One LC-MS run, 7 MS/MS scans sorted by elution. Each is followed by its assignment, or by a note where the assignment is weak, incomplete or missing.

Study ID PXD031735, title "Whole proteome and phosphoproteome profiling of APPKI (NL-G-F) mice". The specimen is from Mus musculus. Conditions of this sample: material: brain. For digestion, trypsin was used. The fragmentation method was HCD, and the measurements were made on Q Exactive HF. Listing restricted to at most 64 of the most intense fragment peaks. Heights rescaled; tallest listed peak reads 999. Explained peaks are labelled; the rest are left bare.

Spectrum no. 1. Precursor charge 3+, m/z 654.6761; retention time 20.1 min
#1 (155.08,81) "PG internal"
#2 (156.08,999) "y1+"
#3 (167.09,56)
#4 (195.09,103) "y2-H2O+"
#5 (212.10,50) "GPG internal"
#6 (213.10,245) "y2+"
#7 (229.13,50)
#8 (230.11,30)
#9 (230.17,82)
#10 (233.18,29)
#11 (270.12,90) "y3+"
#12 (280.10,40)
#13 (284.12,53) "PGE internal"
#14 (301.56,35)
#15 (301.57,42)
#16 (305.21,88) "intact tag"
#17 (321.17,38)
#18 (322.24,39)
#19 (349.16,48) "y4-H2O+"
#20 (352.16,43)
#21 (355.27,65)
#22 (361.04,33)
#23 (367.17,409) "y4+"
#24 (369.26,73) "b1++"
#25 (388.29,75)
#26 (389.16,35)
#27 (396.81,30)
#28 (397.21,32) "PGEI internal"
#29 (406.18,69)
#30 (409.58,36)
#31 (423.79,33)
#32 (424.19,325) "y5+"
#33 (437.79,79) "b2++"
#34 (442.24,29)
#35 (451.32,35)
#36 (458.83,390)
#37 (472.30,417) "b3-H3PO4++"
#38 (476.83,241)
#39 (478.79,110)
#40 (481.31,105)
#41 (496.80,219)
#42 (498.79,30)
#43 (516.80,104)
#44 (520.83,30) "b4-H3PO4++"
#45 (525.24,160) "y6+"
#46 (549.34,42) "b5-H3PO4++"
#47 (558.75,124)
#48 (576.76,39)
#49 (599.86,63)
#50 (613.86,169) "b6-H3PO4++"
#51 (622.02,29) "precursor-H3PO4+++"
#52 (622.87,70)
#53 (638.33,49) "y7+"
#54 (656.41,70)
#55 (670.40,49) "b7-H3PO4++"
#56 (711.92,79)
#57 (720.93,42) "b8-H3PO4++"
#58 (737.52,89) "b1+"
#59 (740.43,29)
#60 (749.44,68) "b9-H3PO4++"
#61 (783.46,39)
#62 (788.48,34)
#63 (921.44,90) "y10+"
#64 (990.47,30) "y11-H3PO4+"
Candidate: [TMTpro]-K[TMTpro]HS[Phospho]PGEITGPGGH
Confidence: firm, 99%
Chemical formula: C70[13C]14H135N20[15N]4O27P
Order not fixed by the main ion series: P4-E6

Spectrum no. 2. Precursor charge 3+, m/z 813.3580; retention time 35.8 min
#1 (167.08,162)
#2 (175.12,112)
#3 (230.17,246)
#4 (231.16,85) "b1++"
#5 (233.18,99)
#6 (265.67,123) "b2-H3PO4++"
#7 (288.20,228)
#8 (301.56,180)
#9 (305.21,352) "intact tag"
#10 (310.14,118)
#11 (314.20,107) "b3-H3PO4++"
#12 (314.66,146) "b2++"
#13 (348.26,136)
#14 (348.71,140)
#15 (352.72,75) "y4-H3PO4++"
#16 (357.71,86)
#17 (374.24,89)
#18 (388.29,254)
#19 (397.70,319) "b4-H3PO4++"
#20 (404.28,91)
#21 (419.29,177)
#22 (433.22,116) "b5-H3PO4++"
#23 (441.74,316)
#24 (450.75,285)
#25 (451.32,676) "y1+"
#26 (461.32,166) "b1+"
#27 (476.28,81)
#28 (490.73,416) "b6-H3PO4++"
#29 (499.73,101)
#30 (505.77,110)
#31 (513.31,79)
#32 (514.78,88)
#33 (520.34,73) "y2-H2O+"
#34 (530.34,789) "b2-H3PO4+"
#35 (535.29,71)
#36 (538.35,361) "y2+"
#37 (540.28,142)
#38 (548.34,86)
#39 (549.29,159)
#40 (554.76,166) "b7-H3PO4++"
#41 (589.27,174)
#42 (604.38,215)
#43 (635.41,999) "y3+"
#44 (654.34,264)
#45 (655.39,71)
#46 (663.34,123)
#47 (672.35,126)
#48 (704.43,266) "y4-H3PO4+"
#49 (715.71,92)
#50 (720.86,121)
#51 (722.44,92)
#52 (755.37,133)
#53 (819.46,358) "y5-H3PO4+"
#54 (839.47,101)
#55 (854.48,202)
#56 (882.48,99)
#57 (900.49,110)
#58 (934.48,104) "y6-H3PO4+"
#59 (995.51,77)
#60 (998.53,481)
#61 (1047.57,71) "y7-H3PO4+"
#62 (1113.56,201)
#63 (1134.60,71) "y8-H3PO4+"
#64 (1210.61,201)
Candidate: [TMTpro]-RS[Phospho]PS[Phospho]ADQSLDDS[Phospho]PSK[TMTpro]
Confidence: tentative, 55%
Next best: [TMTpro]-RS[Phospho]PSADQS[Phospho]LDDS[Phospho]PSK[TMTpro] (tentative, 45%)

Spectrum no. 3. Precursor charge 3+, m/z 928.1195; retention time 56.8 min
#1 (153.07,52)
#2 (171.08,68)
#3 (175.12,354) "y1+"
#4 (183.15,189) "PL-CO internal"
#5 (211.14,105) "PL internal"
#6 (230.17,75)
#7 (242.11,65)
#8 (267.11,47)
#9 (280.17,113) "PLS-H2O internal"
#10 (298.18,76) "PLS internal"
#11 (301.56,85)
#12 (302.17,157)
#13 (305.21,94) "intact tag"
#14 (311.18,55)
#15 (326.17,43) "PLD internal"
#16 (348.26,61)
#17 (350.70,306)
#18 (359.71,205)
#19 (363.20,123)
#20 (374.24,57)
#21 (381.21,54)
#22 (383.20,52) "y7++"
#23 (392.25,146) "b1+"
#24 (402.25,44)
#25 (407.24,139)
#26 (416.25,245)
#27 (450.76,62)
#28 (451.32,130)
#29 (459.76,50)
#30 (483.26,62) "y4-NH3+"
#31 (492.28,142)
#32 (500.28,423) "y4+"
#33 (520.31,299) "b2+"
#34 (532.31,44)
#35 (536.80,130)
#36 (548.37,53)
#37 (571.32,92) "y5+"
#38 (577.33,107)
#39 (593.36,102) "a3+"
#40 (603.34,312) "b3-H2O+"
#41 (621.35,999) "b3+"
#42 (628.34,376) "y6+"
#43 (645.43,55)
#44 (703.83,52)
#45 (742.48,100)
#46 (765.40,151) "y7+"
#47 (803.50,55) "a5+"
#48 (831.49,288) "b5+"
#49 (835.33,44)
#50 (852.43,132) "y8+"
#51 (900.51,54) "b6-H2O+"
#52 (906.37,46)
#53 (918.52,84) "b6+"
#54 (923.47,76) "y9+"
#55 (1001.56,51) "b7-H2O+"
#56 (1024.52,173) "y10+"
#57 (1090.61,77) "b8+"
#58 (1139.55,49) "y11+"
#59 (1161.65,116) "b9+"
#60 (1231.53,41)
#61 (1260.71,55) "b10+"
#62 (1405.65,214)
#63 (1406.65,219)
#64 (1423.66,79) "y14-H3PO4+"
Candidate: [TMTpro]-SQTPLSTAAVSS[Phospho]QDTASHGAPLDR selected as M+1
Confidence: tentative, 60%
Next best: [TMTpro]-SQTPLSTAAVS[Phospho]SQDTASHGAPLDR selected as M+1 (tentative, 40%)

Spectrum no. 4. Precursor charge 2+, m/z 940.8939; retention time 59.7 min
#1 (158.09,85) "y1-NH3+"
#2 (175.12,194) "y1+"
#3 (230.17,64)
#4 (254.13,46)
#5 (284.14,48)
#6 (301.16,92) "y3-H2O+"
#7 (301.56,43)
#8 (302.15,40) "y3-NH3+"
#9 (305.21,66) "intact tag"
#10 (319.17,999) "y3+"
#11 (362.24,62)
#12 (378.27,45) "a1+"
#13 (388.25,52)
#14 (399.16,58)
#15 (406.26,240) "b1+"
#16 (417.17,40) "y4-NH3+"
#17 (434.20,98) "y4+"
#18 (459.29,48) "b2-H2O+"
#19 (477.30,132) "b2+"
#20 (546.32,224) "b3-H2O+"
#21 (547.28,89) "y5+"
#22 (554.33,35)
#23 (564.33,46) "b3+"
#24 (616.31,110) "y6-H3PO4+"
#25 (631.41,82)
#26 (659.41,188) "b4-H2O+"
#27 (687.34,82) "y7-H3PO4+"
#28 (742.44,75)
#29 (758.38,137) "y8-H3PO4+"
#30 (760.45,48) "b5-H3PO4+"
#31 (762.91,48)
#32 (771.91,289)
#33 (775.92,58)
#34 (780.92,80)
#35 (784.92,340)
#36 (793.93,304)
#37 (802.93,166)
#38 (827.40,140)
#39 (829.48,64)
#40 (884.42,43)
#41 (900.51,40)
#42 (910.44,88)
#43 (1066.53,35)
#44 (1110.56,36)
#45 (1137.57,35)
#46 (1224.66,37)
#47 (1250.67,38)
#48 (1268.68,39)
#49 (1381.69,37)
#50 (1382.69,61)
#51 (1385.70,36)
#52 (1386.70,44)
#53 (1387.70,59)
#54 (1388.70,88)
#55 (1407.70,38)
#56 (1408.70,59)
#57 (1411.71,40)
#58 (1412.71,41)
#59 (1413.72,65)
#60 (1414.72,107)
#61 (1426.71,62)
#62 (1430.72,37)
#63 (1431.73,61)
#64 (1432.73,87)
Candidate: [TMTpro]-TASLT[Phospho]S[Phospho]AAS[Phospho]IDGSR
Confidence: tentative, 50%
Next best: [TMTpro]-TAS[Phospho]LTS[Phospho]AAS[Phospho]IDGSR (tentative, 45%)

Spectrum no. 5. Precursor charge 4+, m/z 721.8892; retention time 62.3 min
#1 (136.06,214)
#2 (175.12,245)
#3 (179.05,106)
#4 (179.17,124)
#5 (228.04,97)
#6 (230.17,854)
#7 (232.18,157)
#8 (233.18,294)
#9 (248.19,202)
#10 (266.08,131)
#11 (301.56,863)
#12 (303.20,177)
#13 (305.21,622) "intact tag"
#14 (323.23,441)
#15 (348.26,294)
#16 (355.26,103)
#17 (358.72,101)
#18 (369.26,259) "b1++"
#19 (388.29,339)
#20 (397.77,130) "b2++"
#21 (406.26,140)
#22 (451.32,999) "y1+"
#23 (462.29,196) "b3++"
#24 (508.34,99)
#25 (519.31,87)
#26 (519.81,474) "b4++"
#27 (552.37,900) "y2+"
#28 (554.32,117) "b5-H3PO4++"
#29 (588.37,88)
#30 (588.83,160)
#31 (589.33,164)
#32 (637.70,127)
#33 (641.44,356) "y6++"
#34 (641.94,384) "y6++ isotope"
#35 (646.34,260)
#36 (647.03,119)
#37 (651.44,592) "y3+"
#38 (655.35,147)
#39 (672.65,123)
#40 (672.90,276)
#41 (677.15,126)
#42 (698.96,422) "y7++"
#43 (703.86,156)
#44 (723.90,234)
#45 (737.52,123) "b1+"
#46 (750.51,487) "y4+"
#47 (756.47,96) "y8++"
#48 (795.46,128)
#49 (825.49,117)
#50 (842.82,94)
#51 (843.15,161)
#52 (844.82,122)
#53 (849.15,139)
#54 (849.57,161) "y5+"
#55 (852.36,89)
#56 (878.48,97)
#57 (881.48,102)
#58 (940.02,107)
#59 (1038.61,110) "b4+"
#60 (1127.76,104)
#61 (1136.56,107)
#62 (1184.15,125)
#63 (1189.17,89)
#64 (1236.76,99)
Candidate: [TMTpro]-K[TMTpro]GEDS[Phospho]S[Phospho]DDK[TMTpro]VVVTK[TMTpro] selected as M+1
Confidence: firm, 99%
Chemical formula: C94[13C]28H209N21[15N]8O44P2
Order not fixed by the main ion series: none

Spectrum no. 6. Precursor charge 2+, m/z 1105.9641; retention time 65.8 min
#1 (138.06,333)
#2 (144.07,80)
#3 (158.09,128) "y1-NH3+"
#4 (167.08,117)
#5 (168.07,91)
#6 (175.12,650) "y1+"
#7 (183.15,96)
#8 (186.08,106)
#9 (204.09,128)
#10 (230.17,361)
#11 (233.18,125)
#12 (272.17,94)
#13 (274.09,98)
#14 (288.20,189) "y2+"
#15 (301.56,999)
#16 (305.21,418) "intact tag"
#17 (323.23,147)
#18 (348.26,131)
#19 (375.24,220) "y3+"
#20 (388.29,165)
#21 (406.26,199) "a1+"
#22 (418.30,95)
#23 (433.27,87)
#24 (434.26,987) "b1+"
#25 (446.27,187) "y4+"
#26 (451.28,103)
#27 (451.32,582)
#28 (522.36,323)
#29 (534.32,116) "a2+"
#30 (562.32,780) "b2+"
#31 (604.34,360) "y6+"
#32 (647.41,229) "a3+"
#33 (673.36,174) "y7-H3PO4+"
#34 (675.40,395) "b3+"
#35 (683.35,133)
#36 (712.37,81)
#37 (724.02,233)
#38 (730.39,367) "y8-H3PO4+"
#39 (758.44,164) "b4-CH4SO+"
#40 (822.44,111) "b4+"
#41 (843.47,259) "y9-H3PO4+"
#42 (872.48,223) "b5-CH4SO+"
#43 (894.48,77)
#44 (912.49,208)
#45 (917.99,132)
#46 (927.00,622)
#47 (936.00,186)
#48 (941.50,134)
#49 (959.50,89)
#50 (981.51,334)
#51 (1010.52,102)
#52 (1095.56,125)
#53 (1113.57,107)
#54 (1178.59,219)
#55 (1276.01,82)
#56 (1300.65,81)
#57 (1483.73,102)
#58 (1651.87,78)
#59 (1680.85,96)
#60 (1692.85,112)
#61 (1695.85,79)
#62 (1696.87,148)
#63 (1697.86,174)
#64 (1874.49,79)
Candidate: [TMTpro]-EQLM[Oxidation]NS[Phospho]S[Phospho]LGS[Phospho]GTASLR
Confidence: good, 90%
Next best: [TMTpro]-EQLM[Oxidation]NS[Phospho]S[Phospho]LGSGT[Phospho]ASLR (speculative, 5%)
Chemical formula: C74[13C]7H143N22[15N]2O39P3S
Order not fixed by the main ion series: N5-S10, G11-T12

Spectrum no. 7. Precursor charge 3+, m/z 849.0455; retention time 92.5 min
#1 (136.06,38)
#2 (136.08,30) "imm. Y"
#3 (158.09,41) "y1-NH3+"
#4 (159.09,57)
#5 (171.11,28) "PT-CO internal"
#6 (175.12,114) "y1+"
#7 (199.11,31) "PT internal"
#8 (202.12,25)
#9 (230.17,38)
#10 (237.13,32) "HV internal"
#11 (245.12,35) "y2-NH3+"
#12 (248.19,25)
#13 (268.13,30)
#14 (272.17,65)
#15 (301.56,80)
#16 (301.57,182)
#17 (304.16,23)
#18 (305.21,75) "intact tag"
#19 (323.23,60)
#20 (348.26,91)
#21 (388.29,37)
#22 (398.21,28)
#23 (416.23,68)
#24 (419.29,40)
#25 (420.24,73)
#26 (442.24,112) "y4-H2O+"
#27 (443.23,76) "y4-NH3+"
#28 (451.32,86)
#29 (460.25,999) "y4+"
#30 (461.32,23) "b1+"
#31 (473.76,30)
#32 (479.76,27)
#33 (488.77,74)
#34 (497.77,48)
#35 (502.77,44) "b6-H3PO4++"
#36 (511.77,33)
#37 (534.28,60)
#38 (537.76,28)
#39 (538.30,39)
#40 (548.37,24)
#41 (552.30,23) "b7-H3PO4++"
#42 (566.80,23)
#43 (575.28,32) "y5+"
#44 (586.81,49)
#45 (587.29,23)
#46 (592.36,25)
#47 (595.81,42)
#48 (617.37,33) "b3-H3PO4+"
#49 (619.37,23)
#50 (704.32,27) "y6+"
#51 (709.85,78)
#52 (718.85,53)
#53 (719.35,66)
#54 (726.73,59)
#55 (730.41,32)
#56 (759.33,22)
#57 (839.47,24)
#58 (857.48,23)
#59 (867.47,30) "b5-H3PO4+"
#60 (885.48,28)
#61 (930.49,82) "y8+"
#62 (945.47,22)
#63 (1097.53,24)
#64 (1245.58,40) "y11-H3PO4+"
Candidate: [TMTpro]-RS[Phospho]SSYHVS[Phospho]MDLLEDPTSR selected as M+1
Confidence: tentative, 40%
Next best: [TMTpro]-RSS[Phospho]SYHVS[Phospho]MDLLEDPTSR selected as M+1 (speculative, 35%); [TMTpro]-RSSS[Phospho]YHVS[Phospho]MDLLEDPTSR selected as M+1 (speculative, 20%)